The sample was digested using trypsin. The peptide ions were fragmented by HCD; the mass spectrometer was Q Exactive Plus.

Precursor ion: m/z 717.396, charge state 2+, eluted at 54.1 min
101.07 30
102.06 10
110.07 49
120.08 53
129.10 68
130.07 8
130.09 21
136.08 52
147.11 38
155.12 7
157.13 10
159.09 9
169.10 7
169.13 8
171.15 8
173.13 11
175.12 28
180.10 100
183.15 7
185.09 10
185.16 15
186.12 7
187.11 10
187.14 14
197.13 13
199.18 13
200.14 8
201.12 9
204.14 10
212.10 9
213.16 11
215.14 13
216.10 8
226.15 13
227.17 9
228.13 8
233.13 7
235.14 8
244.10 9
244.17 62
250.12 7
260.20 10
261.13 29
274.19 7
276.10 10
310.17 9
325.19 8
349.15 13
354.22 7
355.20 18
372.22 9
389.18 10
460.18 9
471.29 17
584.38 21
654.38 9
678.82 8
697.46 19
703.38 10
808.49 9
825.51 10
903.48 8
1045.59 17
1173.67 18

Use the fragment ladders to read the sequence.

The precursor appears at m/z 717.396 with charge 2+; its neutral mass is 1432.777 Da.

y series (read from the C-terminus; start 19.018, water plus a proton):
y1 147.11: +128.09 = K
y2 244.17: +97.06 = P
y3 372.22: +128.05 = Q
y4 471.29: +99.07 = V
y5 584.38: +113.09 = L/I
y6 697.46: +113.08 = L/I
y7 825.51: +128.05 = Q
y 1173.67: +348.16 = a gap (residues unknown)
Difference between MH+ and the last y ion: 260.11 = a gap that may be L/I + M(+15.99), or P + Y (this step gives no order)

b-ion ladder, read starting at the N-terminus, from a single proton (1.007):
b2 261.13: +260.12 = a gap that may be L/I + M(+15.99), or P + Y (this step gives no order)
b3 389.18: +128.05 = Q

Joining the ladders at b 389.18 and y 825.51: 220.10 = a gap that may be G + Y (this step gives no order)

Result: {260.12}Q{220.10}QLLVQPK, incomplete where a mass is shown. L = Leu or Ile.

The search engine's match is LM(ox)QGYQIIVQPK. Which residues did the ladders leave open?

LM(ox) weighs 260.119, for the gap of 260.12.
GY weighs 220.085, for the gap of 220.10.
Its calculated mass is 1432.775 Da, and the precursor gives 1432.777.

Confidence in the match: very high
Fragment matches: 101.07 [Imm-Q], 129.10 [y1-H2O+], 130.09 [y1-NH3+], 136.08 [Imm-Y], 147.11 [y1+], 197.13 [b2-CH4SO+], 226.15 [y2-H2O+], 233.13 [a2+], 244.17 [y2+], 261.13 [b2+], 325.19 [b3-CH4SO+], 349.15 [internal QGY], 354.22 [y3-H2O+], 355.20 [y3-NH3+], 372.22 [y3+], 389.18 [b3+], 471.29 [y4+], 584.38 [y5+], 697.46 [y6+], 808.49 [y7-NH3+], 825.51 [y7+], 1173.67 [y10+]